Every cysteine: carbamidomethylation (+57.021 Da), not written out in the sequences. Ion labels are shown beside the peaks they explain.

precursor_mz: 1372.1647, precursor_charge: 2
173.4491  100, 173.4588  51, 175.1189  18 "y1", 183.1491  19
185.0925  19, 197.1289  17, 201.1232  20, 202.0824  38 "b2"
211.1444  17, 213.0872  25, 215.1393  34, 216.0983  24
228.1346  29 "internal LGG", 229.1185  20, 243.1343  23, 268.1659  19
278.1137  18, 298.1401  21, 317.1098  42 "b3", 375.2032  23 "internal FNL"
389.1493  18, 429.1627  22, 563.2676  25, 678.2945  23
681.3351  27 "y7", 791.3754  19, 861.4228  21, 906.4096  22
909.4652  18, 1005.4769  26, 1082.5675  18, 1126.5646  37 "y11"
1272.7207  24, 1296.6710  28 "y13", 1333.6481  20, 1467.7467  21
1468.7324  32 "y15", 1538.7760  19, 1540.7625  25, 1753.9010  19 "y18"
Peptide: NSDITSSGDITLAGN(+0.98)GIAFNLGGSFTGR, doubtful, 30%; NSDITSSGDITLAGNGIAFNLGGSFTGR picked at isotope +1, doubtful, 5%

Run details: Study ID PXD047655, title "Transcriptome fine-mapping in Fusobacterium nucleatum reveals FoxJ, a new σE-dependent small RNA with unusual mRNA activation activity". Sample from Fusobacterium nucleatum subsp. nucleatum ATCC 23726. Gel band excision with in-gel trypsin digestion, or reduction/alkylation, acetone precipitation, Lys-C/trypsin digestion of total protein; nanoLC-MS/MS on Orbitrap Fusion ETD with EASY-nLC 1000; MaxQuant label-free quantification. Conditions of this sample: strain: ATCC 23726; material: cells; genome: NZ_CP028109.1. Enzymatic digestion was performed using trypsin. For these measurements the instrument was Orbitrap Fusion and fragmentation was done by HCD.